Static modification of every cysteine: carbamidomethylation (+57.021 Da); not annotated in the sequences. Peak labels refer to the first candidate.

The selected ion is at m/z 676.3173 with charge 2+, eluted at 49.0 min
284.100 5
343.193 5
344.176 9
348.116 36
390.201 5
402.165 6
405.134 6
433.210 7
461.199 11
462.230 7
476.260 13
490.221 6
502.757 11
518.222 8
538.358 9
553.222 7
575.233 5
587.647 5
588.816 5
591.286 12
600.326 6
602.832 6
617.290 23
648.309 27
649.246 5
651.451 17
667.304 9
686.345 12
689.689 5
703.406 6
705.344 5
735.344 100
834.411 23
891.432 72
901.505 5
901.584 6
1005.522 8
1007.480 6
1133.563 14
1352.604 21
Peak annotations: y(7) 735.344, y(9) 891.432, b(3) 348.116, y(6) 648.309, y(8) 834.411, b(6) 617.290, y(11) 1133.563, y(4) 476.260, y(5) 591.286, y(10)^2 502.757, b(4) 461.199, prec-18^2 667.304, b(5) 518.222, a(4) 433.210
Interpretation: SMELGVSGDMLGR [almost certain]
Modified residues: none
Share of listed intensity explained: 66%
Bond coverage: 8 of 12
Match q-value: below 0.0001
Neutral mass: 1350.620 Da
Order not shown by the fragments: S1-M2, M10-R13

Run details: The protein sample was treated with trypsin for digestion.